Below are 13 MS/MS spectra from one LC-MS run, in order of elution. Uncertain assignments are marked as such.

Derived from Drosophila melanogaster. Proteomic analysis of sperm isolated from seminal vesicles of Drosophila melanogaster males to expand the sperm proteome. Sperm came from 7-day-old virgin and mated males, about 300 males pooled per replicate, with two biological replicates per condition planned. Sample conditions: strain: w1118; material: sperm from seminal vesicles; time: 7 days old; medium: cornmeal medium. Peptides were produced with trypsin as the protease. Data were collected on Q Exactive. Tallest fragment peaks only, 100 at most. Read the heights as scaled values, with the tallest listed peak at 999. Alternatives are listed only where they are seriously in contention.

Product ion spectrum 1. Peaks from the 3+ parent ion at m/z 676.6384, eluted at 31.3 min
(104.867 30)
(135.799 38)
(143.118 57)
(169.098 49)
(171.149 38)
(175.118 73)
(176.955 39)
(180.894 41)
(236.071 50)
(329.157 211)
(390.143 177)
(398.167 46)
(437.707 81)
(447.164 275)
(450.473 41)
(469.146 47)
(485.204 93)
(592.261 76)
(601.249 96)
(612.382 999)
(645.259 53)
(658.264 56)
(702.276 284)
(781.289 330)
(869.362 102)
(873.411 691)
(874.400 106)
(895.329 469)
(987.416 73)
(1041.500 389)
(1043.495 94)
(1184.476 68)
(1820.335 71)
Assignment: RGN[Deamidated]GSGDGPSTPAPNTEEQR
ID confidence: 0.90
Alternatives: n/a
Assigned peaks:
- 873.411: y7
- 1041.500: y9
- 702.276: b8
- 329.157: b3
- 485.204: b11-H2O²⁺
- 175.118: y1
- 987.416: b11
- 645.259: b7

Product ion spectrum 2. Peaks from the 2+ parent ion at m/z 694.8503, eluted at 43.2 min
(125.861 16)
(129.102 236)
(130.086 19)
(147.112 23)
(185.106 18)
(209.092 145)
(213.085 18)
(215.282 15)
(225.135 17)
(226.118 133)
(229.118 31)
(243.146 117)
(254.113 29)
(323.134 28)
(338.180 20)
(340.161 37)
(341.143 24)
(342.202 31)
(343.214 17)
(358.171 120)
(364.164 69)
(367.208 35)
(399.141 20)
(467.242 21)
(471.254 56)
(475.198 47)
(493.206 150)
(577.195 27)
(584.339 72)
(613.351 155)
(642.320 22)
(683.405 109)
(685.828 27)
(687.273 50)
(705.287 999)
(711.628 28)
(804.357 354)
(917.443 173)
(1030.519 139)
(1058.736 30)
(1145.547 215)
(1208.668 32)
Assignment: NKDLLVPDEGC[Carbamidomethyl]K picked at isotope +1
ID confidence: 0.99
Alternatives: n/a
Assigned peaks:
- 705.287: y6
- 804.357: y7
- 129.102: y1-H2O
- 1145.547: y10
- 917.443: y8
- 493.206: y4
- 1030.519: y9
- 226.118: b2-NH3
- 358.171: b3
- 243.146: b2
- 683.405: b6
- 584.339: b5
- 364.164: y3
- 471.254: b4
- 687.273: y6-H2O
- 475.198: y4-H2O
- 340.161: b3-H2O
- 229.118: int. DL
- 342.202: int. DLL
- 685.828: p-NH3²⁺
- 341.143: b3-NH3
- 147.112: y1
- 130.086: y1-NH3
- 213.085: int. PD
- 225.135: b2-H2O

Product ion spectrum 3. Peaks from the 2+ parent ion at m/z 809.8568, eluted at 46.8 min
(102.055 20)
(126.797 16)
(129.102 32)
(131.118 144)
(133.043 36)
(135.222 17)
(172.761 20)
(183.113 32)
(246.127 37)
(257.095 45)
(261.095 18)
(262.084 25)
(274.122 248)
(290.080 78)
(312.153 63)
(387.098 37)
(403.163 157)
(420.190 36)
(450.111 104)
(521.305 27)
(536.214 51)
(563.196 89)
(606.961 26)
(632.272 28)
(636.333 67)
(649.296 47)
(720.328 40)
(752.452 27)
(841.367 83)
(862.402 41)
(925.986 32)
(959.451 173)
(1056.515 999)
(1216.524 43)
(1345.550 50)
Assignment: LC[Carbamidomethyl]EC[Carbamidomethyl]PPAAAINN[Deamidated]C[Carbamidomethyl]K
ID confidence: 0.55
Alternatives: LC[Carbamidomethyl]EC[Carbamidomethyl]PPAAAIN[Deamidated]NC[Carbamidomethyl]K - 0.45
Same sequence; the site is what is uncertain.
Assigned peaks for the first candidate:
- 1056.515: y10
- 274.122: b2
- 959.451: y9
- 403.163: b3
- 450.111: int. C[Carbamidomethyl]EC[Carbamidomethyl]
- 563.196: b4
- 290.080: int. C[Carbamidomethyl]E
- 536.214: y4
- 649.296: y5
- 1216.524: y11
- 862.402: y8
- 720.328: y6
- 246.127: a2
- 133.043: C(cam) immonium
- 129.102: y1-H2O
- 632.272: y5-NH3
- 521.305: int. PPAAAI
- 262.084: int. C[Carbamidomethyl]E-CO
- 102.055: E immonium

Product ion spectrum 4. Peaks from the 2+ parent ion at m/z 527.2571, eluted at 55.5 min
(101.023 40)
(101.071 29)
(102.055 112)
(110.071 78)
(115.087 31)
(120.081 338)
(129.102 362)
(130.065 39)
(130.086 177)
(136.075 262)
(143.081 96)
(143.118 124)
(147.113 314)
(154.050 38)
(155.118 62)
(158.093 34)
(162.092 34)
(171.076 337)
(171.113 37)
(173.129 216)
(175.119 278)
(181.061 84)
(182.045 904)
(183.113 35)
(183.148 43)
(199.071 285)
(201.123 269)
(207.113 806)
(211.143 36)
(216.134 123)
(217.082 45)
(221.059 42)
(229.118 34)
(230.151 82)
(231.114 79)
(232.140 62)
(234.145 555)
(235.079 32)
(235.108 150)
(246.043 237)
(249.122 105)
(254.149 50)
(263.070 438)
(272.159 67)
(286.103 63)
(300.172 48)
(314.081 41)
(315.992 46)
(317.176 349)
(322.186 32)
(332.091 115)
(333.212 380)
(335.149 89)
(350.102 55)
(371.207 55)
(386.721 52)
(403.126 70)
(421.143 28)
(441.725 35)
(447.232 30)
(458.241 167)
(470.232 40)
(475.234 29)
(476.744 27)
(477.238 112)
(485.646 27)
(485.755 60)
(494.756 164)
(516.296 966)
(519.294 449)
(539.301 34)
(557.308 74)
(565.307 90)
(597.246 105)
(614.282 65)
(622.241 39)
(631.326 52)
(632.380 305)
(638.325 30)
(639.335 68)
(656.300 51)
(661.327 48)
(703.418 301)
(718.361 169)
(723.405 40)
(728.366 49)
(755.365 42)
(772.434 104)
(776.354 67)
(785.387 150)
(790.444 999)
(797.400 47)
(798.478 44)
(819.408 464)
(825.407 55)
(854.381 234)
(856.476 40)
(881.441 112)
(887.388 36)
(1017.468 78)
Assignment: DM[Oxidation]SALWVSK picked at isotope +1
ID confidence: 0.99
Alternatives: n/a
Assigned peaks:
- 790.444: y7
- 234.145: y2
- 519.294: y4
- 263.070: b2
- 333.212: y3
- 129.102: y1-H2O
- 147.113: y1
- 632.380: y5
- 703.418: y6
- 199.071: b2-CH4SO
- 130.086: y1-NH3
- 458.241: int. SALW
- 494.756: p-CH4SO²⁺
- 216.134: y2-H2O
- 332.091: b3-H2O
- 772.434: y7-H2O
- 403.126: b4-H2O
- 272.159: int. SAL
- 286.103: b3-CH4SO
- 350.102: b3
- 371.207: int. ALW
- 386.721: y7-H2O²⁺
- 656.300: b6-CH4SO
- 254.149: int. SAL-H2O
- 235.079: a2
- 421.143: b4

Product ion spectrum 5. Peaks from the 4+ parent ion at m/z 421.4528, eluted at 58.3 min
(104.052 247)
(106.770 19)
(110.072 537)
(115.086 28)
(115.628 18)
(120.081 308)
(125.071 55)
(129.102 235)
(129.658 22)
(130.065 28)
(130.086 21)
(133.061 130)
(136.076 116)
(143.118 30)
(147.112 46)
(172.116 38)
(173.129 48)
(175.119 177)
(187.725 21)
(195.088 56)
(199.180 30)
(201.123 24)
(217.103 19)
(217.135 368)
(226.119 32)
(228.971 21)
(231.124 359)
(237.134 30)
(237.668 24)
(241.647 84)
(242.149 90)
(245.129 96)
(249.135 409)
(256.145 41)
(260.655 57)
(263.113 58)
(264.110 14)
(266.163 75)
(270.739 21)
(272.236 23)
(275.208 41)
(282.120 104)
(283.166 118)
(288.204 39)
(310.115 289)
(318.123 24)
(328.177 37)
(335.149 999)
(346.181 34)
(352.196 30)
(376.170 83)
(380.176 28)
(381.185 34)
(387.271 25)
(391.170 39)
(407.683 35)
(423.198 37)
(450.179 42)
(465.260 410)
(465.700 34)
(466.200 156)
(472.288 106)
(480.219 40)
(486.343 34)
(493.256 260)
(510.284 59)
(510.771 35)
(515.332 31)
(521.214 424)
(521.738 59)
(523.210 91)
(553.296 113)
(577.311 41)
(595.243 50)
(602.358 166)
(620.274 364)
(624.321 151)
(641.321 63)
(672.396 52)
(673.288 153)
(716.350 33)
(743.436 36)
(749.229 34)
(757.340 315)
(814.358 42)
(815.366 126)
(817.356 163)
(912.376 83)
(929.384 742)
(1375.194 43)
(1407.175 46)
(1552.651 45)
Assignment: KHPFMIN[Deamidated]GHVADC[Carbamidomethyl]R
ID confidence: 0.90
Alternatives: n/a
Assigned peaks:
- 335.149: y2
- 929.384: y8
- 110.072: H immonium
- 521.214: y4
- 249.135: b2-NH3
- 217.135: int. PF-CO
- 620.274: y5
- 757.340: y6
- 120.081: F immonium
- 310.115: int. N[Deamidated]GH
- 493.256: b4-NH3
- 104.052: M immonium
- 175.119: y1
- 245.129: int. PF
- 912.376: y8-NH3
- 376.170: int. PFM
- 266.163: b2
- 641.321: b5
- 510.284: b4
- 521.738: y9²⁺
- 195.088: int. GH
- 125.071: b2-NH3²⁺
- 450.179: y3
- 814.358: y7
- 423.198: int. IN[Deamidated]GH
- 407.683: y7²⁺
- 346.181: b3-NH3
- 237.134: int. HV
- 318.123: y2-NH3

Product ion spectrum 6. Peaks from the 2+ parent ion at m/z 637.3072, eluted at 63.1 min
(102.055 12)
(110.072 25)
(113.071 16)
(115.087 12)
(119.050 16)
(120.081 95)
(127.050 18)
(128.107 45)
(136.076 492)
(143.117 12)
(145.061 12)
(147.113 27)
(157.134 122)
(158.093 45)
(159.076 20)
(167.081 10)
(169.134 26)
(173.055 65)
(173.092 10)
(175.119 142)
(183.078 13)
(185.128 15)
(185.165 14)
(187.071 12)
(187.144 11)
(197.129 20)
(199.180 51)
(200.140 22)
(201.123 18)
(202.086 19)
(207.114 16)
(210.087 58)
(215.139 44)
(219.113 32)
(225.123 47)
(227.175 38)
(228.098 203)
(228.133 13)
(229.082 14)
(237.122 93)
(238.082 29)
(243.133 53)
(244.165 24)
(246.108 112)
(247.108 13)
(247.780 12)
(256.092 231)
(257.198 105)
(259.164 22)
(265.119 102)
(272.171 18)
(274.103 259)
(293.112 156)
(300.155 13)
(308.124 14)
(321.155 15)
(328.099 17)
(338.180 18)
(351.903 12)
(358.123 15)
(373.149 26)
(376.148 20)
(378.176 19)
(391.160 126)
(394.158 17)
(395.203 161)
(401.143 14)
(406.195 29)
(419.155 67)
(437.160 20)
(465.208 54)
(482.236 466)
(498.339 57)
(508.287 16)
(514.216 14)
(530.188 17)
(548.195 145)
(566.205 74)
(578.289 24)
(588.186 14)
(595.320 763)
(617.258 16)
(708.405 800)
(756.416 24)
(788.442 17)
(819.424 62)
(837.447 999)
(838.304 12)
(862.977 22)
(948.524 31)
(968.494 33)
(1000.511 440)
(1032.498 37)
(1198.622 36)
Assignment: N[Deamidated]GTYEIISGYR
ID confidence: 0.99
Alternatives: n/a
Assigned peaks:
- 837.447: y7
- 708.405: y6
- 595.320: y5
- 136.076: Y immonium
- 482.236: y4
- 1000.511: y8
- 274.103: b3
- 256.092: b3-H2O
- 395.203: y3
- 293.112: int. YE
- 548.195: b5-H2O
- 175.119: y1
- 246.108: a3
- 265.119: int. TY
- 237.122: int. TY-CO
- 566.205: b5
- 419.155: b4-H2O
- 173.055: b2
- 819.424: y7-H2O
- 465.208: y4-NH3
- 243.133: int. EI
- 199.180: int. II-CO
- 225.123: int. EI-H2O
- 158.093: y1-NH3
- 215.139: int. EI-CO
- 227.175: int. II
- 406.195: int. YEI
- 578.289: y5-NH3
- 437.160: b4
- 159.076: int. GT
- 376.148: int. TYE-H2O
- 378.176: y3-NH3
- 338.180: y2
- 201.123: int. IS
- 394.158: int. TYE
- 321.155: y2-NH3
- 308.124: int. SGY
- 247.108: int. TY-H2O
- 102.055: E immonium
- 145.061: a2

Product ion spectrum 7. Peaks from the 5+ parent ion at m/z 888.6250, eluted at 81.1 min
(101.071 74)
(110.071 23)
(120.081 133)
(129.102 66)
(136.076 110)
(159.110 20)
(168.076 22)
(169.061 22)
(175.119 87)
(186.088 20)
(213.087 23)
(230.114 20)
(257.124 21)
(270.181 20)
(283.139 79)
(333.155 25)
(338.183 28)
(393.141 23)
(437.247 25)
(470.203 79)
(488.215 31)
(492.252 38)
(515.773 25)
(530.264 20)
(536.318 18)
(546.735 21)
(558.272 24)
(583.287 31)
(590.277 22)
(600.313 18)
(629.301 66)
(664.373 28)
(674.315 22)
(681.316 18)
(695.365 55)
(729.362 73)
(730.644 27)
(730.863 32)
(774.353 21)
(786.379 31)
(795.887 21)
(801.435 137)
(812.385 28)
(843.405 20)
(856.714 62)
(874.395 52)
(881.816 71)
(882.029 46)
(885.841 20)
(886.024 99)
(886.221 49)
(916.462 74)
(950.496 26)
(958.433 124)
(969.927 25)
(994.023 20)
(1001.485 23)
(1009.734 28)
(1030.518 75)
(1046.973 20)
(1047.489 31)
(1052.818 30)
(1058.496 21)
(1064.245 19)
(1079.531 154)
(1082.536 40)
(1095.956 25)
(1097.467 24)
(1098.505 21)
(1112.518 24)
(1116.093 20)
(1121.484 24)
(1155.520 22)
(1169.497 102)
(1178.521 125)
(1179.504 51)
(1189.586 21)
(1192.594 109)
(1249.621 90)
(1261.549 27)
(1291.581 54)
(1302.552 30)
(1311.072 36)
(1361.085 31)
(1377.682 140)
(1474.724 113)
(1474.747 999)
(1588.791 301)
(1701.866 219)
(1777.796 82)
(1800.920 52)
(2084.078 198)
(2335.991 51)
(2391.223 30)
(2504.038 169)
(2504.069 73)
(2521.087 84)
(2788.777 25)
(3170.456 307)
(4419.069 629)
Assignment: QGAFTLETQKYPDAMNHC[Carbamidomethyl]DFPSVVLNPGQLYDHQVVYR picked at isotope +1
ID confidence: 0.85
Alternatives: QGAFTLETQKYPDAMN[Deamidated]HC[Carbamidomethyl]DFPSVVLNPGQLYDHQVVYR - 0.10
The 1 Da shift has two readings: isotope or deamidation.
Assigned peaks for the first candidate:
- 1474.747: y12
- 1588.791: y13
- 1701.866: y14
- 2084.078: y18
- 1079.531: y8
- 1377.682: y11
- 801.435: y6
- 120.081: F immonium
- 958.433: b17-NH3²⁺
- 136.076: Y immonium
- 1192.594: y9
- 1169.497: b20-NH3²⁺
- 1249.621: b11-H2O
- 175.119: y1
- 2521.087: b22-H2O
- 1777.796: b16-H2O
- 283.139: int. PGQ
- 101.071: a1
- 916.462: y7
- 729.362: b7-H2O
- 695.365: y18³⁺
- 1800.920: y15
- 492.252: y12³⁺
- 1311.072: b23-NH3²⁺
- 488.215: b5-NH3
- 786.379: y13-NH3²⁺
- 338.183: y2
- 664.373: y5
- 1261.549: b22-NH3²⁺
- 950.496: y16²⁺
- 437.247: y3
- 1095.956: b19-NH3²⁺
- 213.087: int. PD
- 110.071: H immonium
- 674.315: int. PGQLYD
- 168.076: b2-H2O
- 169.061: b2-NH3
- 257.124: b3
- 186.088: b2
- 530.264: y13³⁺
- 1116.093: y19²⁺
- 230.114: int. TQ
- 994.023: y17²⁺
- 1046.973: b18²⁺
- 600.313: b6-H2O
- 536.318: y4

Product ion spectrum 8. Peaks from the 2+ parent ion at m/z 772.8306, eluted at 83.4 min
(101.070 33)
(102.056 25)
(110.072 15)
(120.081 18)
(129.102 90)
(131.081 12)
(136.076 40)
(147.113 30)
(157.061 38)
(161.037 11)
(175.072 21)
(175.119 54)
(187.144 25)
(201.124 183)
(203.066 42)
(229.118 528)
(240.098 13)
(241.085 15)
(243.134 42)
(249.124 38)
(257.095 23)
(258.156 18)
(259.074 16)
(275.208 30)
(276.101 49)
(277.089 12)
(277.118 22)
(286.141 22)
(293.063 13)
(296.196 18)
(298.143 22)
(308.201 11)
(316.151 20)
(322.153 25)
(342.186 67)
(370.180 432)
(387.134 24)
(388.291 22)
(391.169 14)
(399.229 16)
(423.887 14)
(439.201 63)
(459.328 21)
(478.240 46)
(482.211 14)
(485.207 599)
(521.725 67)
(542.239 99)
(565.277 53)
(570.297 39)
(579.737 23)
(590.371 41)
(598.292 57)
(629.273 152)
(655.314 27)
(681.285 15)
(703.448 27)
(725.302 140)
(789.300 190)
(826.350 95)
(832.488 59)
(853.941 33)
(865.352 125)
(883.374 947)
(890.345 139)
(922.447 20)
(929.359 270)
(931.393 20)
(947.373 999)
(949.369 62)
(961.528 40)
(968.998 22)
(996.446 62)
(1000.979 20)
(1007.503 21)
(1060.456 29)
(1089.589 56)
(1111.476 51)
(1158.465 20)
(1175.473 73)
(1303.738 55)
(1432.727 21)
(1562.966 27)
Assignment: C[Pyro-carbamidomethyl]IIDIGTC[Carbamidomethyl]SGYM[Oxidation]R
ID confidence: 0.75
Alternatives: n/a
Assigned peaks:
- 947.373: y8
- 883.374: y8-CH4SO
- 485.207: b4
- 229.118: int. ID
- 370.180: b3
- 929.359: y8-H2O
- 789.300: y6
- 201.124: int. ID-CO
- 629.273: y5
- 725.302: y6-CH4SO
- 890.345: y7
- 542.239: y4
- 826.350: y7-CH4SO
- 1175.473: y10
- 342.186: a3
- 521.725: y9-H2O²⁺
- 598.292: b5
- 175.119: y1
- 565.277: y5-CH4SO
- 1111.476: y10-CH4SO
- 478.240: y4-CH4SO
- 136.076: Y immonium
- 570.297: a5
- 1060.456: b10
- 655.314: b6
- 322.153: y2
- 579.737: y10-NH3²⁺
- 257.095: b2
- 286.141: int. DIG
- 1158.465: y10-NH3
- 258.156: y2-CH4SO

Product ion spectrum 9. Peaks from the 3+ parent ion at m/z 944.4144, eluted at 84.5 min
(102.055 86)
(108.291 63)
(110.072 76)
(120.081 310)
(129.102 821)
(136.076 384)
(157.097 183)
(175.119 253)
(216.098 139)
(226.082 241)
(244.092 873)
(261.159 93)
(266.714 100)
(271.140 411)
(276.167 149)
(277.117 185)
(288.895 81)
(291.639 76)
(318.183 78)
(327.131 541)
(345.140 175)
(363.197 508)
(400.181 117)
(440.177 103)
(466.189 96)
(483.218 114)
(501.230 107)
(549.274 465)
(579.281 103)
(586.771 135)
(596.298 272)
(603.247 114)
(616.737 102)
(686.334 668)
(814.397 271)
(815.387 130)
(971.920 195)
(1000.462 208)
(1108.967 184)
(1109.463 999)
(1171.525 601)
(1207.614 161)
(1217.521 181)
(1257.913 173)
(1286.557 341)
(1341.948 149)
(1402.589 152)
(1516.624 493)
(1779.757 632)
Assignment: GVNETIFEYYVDDN[Deamidated]GNWQHWSTR
ID confidence: 0.95
Alternatives: n/a
Assigned peaks:
- 1109.463: y17²⁺
- 244.092: int. NE
- 129.102: a2
- 686.334: y5
- 1171.525: y9
- 327.131: int. YY
- 363.197: y3
- 1516.624: y12
- 549.274: y4
- 271.140: b3
- 136.076: Y immonium
- 1286.557: y10
- 120.081: F immonium
- 596.298: b6-H2O
- 814.397: y6
- 175.119: y1
- 226.082: int. NE-H2O
- 1000.462: y7
- 277.117: int. FE
- 157.097: b2
- 345.140: int. NET
- 276.167: y2
- 216.098: int. NE-CO
- 400.181: b4
- 603.247: int. FEYY
- 483.218: b5-H2O
- 501.230: b5
- 440.177: int. FEY
- 261.159: int. IF
- 102.055: E immonium
- 110.072: H immonium

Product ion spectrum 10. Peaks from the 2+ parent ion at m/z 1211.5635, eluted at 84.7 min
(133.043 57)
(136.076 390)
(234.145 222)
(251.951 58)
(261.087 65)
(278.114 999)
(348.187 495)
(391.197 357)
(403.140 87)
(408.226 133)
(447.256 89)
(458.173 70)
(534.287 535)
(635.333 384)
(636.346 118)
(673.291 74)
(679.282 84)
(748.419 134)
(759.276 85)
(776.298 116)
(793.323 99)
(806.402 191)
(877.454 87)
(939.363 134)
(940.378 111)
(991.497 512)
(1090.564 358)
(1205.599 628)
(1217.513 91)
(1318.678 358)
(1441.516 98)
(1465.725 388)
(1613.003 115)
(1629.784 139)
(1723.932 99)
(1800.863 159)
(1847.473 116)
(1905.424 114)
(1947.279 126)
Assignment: YNLC[Carbamidomethyl]AGN[Deamidated]YFIDVNELTSVNSK
ID confidence: 0.85
Alternatives: n/a
Assigned peaks:
- 278.114: b2
- 1205.599: y11
- 534.287: y5
- 991.497: y9
- 348.187: y3
- 136.076: Y immonium
- 1465.725: y13
- 635.333: y6
- 1090.564: y10
- 1318.678: y12
- 391.197: b3
- 234.145: y2
- 806.402: y14-NH3²⁺
- 1800.863: y16
- 748.419: y7
- 939.363: b8-H2O
- 776.298: b7-H2O
- 1217.513: b10
- 447.256: y4
- 877.454: y8
- 679.282: b6
- 261.087: b2-NH3
- 133.043: C(cam) immonium

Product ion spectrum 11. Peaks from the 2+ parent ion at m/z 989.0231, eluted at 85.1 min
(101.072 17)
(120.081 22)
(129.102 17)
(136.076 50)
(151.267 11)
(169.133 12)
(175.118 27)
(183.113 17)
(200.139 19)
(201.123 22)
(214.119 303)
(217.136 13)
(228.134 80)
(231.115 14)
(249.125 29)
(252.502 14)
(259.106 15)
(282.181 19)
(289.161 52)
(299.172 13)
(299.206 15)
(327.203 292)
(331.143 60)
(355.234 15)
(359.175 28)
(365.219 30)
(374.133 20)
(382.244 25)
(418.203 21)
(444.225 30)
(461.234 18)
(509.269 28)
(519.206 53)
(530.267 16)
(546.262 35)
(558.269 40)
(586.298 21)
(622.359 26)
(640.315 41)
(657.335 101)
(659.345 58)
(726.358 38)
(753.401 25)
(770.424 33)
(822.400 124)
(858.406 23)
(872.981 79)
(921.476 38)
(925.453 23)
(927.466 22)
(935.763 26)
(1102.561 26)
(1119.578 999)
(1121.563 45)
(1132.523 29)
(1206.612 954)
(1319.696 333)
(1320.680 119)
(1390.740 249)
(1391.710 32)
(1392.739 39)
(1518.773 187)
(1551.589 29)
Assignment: VNLMQALSPTVYLQENR picked at isotope +1
ID confidence: 0.99
Alternatives: n/a
Assigned peaks:
- 1119.578: y9
- 1206.612: y10
- 1319.696: y11
- 214.119: b2
- 327.203: b3
- 1390.740: y12
- 1518.773: y13
- 822.400: y6
- 657.335: b6
- 228.134: int. NL
- 331.143: int. MQA
- 659.345: y5
- 289.161: y2
- 136.076: Y immonium
- 640.315: b6-NH3
- 921.476: y7
- 546.262: y4
- 770.424: b7
- 444.225: int. LMQA
- 359.175: int. NLM
- 175.118: y1
- 1102.561: y9-NH3
- 753.401: b7-NH3
- 201.123: int. LS
- 418.203: y3
- 586.298: b5
- 200.139: int. NL-CO
- 101.072: Q immonium
- 183.113: int. LS-H2O
- 299.206: a3

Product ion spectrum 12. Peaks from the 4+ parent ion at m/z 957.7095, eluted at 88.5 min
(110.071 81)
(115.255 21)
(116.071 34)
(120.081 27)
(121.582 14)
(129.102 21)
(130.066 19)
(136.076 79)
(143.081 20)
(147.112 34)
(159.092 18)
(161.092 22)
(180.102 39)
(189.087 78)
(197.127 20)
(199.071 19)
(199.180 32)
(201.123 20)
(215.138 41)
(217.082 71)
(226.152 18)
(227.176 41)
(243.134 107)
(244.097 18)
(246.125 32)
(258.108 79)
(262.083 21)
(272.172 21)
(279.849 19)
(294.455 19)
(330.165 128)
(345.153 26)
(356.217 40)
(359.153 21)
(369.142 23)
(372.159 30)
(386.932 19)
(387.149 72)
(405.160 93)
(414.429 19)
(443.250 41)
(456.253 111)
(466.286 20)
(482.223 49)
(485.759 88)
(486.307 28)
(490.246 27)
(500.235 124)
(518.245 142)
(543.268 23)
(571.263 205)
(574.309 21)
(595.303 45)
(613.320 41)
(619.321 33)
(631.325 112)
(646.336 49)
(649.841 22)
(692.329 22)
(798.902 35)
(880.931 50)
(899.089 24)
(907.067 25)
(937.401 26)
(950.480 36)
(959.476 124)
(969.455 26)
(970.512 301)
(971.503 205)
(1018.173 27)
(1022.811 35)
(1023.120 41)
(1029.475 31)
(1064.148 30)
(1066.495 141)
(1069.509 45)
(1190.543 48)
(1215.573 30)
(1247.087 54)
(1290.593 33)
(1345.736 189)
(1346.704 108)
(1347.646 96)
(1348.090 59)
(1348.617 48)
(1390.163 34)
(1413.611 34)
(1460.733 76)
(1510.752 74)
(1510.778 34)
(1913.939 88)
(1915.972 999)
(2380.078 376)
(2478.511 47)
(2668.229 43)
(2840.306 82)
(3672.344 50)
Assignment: STSELIIELM[Oxidation]NSINESLHEC[Carbamidomethyl]PDSQLPNIC[Carbamidomethyl]PNKK picked at isotope +1
ID confidence: 0.70
Alternatives: STSELIIELM[Oxidation]N[Deamidated]SINESLHEC[Carbamidomethyl]PDSQLPNIC[Carbamidomethyl]PNKK - 0.15
The 1 Da shift has two readings: isotope or deamidation.
Assigned peaks for the first candidate:
- 2380.078: y20
- 970.512: y8
- 518.245: b5
- 330.165: int. SEL
- 500.235: b5-H2O
- 631.325: b6
- 1347.646: y23²⁺
- 405.160: b4
- 485.759: y8²⁺
- 2840.306: b25-NH3
- 110.071: H immonium
- 258.108: b3-H2O
- 189.087: b2
- 387.149: b4-H2O
- 1247.087: y21²⁺
- 646.336: y5
- 1190.543: y20²⁺
- 443.250: int. SELI
- 613.320: b6-H2O
- 356.217: int. ELI
- 147.112: y1
- 1510.778: y13
- 1290.593: y22²⁺
- 486.307: y4
- 490.246: a5
- 649.841: y11²⁺
- 161.092: a2
- 129.102: y1-H2O

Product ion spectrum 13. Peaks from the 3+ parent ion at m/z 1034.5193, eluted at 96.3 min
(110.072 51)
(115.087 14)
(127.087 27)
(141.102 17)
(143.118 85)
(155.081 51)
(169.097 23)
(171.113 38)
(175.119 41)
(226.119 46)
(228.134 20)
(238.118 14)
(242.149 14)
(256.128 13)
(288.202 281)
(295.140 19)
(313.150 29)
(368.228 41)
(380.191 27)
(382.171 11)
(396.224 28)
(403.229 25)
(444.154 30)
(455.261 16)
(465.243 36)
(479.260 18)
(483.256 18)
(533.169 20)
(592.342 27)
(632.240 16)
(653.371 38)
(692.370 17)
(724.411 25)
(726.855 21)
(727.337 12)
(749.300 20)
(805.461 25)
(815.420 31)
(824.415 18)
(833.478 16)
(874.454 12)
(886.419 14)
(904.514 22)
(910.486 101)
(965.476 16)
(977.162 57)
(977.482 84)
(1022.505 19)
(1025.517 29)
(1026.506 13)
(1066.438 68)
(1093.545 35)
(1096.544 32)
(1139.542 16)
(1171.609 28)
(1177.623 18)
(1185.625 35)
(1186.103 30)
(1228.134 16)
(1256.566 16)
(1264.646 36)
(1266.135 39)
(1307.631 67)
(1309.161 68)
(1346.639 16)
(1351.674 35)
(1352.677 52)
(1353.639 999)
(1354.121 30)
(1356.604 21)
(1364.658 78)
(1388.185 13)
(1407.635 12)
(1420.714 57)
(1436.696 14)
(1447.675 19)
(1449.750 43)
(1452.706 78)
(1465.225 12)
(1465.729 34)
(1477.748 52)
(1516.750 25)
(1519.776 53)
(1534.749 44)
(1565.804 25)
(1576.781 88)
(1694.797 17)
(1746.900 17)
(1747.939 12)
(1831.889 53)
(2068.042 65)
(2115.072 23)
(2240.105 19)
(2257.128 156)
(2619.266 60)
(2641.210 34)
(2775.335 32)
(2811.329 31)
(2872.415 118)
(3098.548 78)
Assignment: GIGPASSC[Carbamidomethyl]IAAAVLHELVPC[Carbamidomethyl]ADWAHIDIR picked at isotope +2
ID confidence: 0.99
Alternatives: n/a
Assigned peaks:
- 1353.639: y11
- 288.202: y2
- 2257.128: y20
- 2872.415: y26
- 910.486: y7
- 143.118: a2
- 1452.706: y12
- 1309.161: y23²⁺
- 1831.889: y15
- 1352.677: y24²⁺
- 110.072: H immonium
- 155.081: int. GP
- 226.119: int. GPA
- 1534.749: b16
- 368.228: a5
- 175.119: y1
- 171.113: b2
- 653.371: y5
- 465.243: b6-H2O
- 1093.545: y19²⁺
- 1185.625: y21²⁺
- 1465.729: y27²⁺ isotope
- 2775.335: y25
- 1096.544: y9
- 815.420: b17-H2O²⁺
- 444.154: int. PC[Carbamidomethyl]AD
- 313.150: int. GPAS
- 1025.517: y8
- 396.224: b5
- 380.191: int. LHE
- 127.087: int. GP-CO
- 1516.750: b16-H2O
- 1565.804: y13
- 724.411: y6
- 403.229: y3
- 169.097: int. PA
- 2115.072: y18
- 726.855: y12²⁺
- 228.134: b3
- 2240.105: y20-NH3
- 1022.505: y17²⁺
- 479.260: int. VLHE
- 483.256: b6
- 824.415: b17²⁺
- 141.102: int. PA-CO
- 1746.900: b18
- 455.261: a6
- 1256.566: y10
- 1436.696: y26²⁺
- 242.149: int. AAV
- 238.118: int. PAS-H2O
- 256.128: int. PAS
- 1388.185: y25²⁺
- 1465.225: y27²⁺